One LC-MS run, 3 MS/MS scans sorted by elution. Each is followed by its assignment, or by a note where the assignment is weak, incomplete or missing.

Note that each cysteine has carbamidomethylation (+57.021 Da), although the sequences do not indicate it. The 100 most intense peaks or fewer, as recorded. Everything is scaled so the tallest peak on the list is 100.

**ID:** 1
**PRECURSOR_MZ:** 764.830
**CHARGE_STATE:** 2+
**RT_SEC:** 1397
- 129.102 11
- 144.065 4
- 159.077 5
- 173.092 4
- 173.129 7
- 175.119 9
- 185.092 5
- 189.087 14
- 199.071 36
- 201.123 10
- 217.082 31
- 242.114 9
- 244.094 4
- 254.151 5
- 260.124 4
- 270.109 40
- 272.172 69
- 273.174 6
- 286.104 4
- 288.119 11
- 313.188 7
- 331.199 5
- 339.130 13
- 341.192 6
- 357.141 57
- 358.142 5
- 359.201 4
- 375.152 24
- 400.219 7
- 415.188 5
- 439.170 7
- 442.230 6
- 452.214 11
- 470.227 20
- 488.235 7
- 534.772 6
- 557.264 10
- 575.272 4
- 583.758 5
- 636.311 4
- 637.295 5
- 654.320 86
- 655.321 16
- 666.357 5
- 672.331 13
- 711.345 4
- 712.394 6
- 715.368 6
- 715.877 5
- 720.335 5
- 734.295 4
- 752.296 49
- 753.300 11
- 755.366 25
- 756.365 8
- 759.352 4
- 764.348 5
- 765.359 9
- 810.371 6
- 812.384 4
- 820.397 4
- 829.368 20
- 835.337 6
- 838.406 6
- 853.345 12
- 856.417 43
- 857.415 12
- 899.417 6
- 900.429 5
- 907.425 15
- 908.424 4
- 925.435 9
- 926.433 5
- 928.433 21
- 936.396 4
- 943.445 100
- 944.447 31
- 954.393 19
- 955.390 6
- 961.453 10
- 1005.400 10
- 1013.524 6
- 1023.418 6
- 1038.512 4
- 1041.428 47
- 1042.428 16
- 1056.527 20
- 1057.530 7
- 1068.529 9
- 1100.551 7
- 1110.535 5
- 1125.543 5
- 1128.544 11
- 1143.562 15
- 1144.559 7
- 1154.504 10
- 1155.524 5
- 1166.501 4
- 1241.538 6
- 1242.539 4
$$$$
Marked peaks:
- 175.119: y1
- 272.172: y2
- 439.170: y3
- 752.296: y6
- 853.345: y7
- 954.393: y8
- 1041.428: y9
- 1154.504: y10
- 1241.538: y11
- 217.082: b2
- 288.119: b3
- 375.152: b4
- 488.235: b5
- 575.272: b6
- 961.453: b10
- 341.192: y3-H3PO4
- 654.320: y6-H3PO4
- 755.366: y7-H3PO4
- 835.337: y7-H2O
- 1023.418: y9-H2O
- 1056.527: y10-H3PO4
- 1143.562: y11-H3PO4
- 199.071: b2-H2O
- 270.109: b3-H2O
- 357.141: b4-H2O
- 470.227: b5-H2O
- 759.352: b8-H2O
- 943.445: b10-H2O
- 189.087: a2
- 260.124: a3
- 159.077: int(AS)
- 173.092: int(TA)
- 173.129: int(SL-CO)
- 185.092: int(PS)
- 201.123: int(SL)
- 273.174: y2 13C
- 358.142: b4-H2O 13C
- 655.321: y6-H3PO4 13C
- 753.300: y6 13C
- 756.365: y7-H3PO4 13C
- 944.447: b10-H2O 13C
- 955.390: y8 13C
- 1042.428: y9 13C
- 1057.530: y10-H3PO4 13C
- 1144.559: y11-H3PO4 13C
- 1242.539: y11 13C
Sequences that fit: {"DTASLSTTPSES[+79.9663]PR": "99%"}
Intensity explained: 68%; Neutral mass: 1527.645 Da

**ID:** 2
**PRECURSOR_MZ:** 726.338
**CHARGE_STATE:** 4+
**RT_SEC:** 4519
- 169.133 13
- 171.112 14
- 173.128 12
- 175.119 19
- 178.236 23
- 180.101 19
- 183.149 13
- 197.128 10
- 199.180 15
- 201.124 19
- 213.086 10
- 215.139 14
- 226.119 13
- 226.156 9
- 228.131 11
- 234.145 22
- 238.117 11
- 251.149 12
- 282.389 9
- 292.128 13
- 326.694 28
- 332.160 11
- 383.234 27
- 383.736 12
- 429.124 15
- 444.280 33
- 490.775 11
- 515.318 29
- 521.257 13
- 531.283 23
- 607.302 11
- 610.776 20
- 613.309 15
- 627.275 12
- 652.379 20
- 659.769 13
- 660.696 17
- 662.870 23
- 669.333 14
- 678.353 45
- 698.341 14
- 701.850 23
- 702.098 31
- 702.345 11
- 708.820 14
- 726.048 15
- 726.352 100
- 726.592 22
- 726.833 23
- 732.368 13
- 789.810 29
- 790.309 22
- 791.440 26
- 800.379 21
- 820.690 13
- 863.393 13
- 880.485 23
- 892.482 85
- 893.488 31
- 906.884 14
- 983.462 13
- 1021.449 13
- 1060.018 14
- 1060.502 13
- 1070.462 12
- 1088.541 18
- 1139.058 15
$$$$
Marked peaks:
- 234.145: y2
- 444.280: y4
- 515.318: y5
- 652.379: y6
- 326.694: y6^2
- 383.234: y7^2
- 880.485: y8
- 662.870: y12^2
- 659.769: b11^2
- 789.810: b13^2
- 197.128: b2-CH4SO
- 800.379: b7-H3PO4
- 610.776: b11-H3PO4^2
- 701.850: prec-H3PO4^4
- 332.160: int(PFS)
- 383.736: y7^2 13C
- 702.098: prec-H3PO4^4 13C
- 702.345: prec-H3PO4^4 13C2
- 790.309: b13^2 13C
Sequences that fit: {"LM[+15.9949]GQRES[+79.9663]PAHDMEPFSIDLHAPLSK": "85%", "other": "15%"}
Intensity explained: 31%; Neutral mass: 2901.323 Da

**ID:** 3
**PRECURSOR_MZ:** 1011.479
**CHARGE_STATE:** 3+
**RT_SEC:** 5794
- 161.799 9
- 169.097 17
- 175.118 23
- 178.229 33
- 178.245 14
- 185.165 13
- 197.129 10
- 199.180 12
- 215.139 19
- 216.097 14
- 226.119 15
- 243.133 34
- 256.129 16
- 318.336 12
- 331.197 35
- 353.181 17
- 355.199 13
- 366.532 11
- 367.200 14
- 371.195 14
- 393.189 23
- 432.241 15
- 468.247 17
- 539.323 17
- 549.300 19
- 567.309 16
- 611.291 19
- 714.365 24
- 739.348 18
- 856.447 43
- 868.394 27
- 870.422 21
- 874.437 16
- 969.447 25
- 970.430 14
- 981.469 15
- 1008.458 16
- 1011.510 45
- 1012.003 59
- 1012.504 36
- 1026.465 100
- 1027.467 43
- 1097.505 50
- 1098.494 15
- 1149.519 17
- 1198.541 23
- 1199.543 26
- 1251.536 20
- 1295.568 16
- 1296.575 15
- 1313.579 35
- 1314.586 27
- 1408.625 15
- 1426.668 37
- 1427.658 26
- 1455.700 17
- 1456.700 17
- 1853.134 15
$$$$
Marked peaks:
- 175.118: y1
- 393.189: y3
- 611.291: y5
- 739.348: y6
- 868.394: y7
- 969.447: y8
- 1026.465: y9
- 1097.505: y10
- 1198.541: y11
- 1313.579: y12
- 1426.668: y13
- 714.365: b6
- 1251.536: b11
- 1008.458: y9-H2O
- 1295.568: y12-H2O
- 1408.625: y13-H2O
- 870.422: b8-H3PO4
- 215.139: int(EI-CO)
- 243.133: int(EI)
- 1027.467: y9 13C
- 1199.543: y11 13C
- 1296.575: y12-H2O 13C
- 1314.586: y12 13C
Sequences that fit: {"KEIEVDSS[+79.9663]PSVLEILDTAGTEQFASMR": "65%", "KEIEVDS[+79.9663]SPSVLEILDTAGTEQFASMR": "30%"}
The doubt is over which residue is modified.
Neutral mass: 3031.415 Da

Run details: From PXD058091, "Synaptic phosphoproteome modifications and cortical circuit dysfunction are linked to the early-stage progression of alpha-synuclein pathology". organism=Mus musculus. Protease: trypsin. Run on Orbitrap Fusion Lumos, fragmented with HCD.